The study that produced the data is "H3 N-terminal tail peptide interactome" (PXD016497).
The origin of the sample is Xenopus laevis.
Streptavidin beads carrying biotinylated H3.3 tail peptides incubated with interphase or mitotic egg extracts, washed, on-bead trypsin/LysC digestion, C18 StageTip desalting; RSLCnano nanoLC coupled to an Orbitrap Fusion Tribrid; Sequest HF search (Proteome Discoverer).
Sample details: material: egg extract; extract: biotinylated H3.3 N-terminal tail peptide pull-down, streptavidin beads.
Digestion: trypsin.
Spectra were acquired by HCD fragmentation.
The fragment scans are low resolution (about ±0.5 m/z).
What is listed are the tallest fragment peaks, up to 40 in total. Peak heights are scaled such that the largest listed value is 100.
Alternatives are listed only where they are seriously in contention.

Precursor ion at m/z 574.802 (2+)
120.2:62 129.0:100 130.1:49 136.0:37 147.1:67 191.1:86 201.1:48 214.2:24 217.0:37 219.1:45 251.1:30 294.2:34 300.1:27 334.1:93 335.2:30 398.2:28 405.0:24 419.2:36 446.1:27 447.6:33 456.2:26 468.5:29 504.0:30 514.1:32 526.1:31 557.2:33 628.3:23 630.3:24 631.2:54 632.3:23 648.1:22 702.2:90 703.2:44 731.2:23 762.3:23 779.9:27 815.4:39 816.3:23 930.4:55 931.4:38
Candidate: FADIAGQDLAK (prob. 0.99)
Modifications: none
Matched intensity: 48%
Cleavages seen: 6 of 10
Neutral mass: 1147.589 Da
Stretches of unproven order: F1-A2, G6-Q7, D8-A10
Peak identities:
147.1 → y1
446.1 → y4
631.2 → y6
702.2 → y7
815.4 → y8
930.4 → y9
219.1 → b2
334.1 → b3
129.0 → y1-H2O
191.1 → a2
419.2 → a4
557.2 → b6-H2O or y5-NH3
632.3 → y6 M+1
816.3 → y8 M+1